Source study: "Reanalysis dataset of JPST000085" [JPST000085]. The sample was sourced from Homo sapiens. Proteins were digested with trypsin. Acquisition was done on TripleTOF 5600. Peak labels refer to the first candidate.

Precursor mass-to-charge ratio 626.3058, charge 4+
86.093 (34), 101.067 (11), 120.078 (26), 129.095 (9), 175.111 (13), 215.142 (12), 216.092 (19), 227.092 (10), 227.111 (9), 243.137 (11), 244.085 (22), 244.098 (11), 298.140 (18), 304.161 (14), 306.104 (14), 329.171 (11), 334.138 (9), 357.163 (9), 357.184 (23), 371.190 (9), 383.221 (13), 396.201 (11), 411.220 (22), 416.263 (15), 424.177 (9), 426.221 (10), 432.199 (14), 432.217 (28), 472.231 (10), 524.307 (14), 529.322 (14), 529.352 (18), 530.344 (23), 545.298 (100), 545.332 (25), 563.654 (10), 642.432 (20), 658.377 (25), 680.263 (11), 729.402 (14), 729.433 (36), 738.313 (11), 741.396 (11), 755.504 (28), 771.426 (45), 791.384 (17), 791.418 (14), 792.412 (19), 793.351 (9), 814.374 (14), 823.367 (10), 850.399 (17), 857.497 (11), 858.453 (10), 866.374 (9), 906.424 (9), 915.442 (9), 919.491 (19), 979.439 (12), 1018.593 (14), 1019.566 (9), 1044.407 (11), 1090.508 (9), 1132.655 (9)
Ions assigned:
  304.161 y2 +ER
  432.217 y3 +Q
  545.298 y4 +L
  658.377 y5 +I
  729.433 y6 +A
  857.497 y7 +Q
  823.367 b13²⁺
  979.439 b16²⁺ +QAI
  371.190 internal-QLE
Interpretation: NELM[Oxidation]YQLEQDHDLQAILQER
ID confidence: strong, 90%
Molecular formula: C106H168N30O38S
Theoretical neutral mass: 2501.1857 Da
Mass error: +3.4 ppm
Intensity explained: 23%
Bonds covered: 6 of 19
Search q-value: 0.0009
Species: Homo sapiens
Precursor neutral mass: 2501.194 Da
Order not shown by the fragments: N1-L13, E19-R20